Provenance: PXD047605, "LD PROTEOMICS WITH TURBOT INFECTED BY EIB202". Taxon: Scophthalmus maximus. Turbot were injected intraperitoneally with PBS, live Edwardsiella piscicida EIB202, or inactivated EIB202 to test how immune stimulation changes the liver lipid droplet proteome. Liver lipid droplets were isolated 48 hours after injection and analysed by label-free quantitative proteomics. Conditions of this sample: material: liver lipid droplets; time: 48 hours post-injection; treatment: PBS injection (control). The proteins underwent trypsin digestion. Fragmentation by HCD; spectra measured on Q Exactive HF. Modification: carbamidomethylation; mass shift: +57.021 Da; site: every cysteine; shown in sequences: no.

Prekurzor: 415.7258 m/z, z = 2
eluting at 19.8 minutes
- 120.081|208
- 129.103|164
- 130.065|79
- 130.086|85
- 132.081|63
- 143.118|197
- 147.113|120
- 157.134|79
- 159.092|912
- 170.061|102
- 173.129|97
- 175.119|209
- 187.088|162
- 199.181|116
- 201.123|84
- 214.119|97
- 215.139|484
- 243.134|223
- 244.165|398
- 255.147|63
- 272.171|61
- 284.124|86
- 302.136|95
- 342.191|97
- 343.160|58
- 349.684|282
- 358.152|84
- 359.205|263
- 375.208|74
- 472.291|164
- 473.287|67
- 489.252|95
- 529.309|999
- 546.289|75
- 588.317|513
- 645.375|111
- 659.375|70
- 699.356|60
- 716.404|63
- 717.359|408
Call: LEVNMPK (confident)
Modified residues: none
Elemental formula: C36H63N9O11S
Calculated mass: 829.4368 Da
Precursor error: +0.3 ppm
Matched intensity: 35%
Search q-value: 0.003
Precursor neutral mass: 829.437 Da
Ion assignments: 129.10 -> y1-H2O | 130.09 -> y1-NH3 | 147.11 -> y1 | 215.14 -> a2 | 243.13 -> b2 | 244.17 -> y2 | 343.16 -> int(EVN) | 375.21 -> y3 | 489.25 -> y4 | 588.32 -> y5 | 699.36 -> y6-H2O | 717.36 -> y6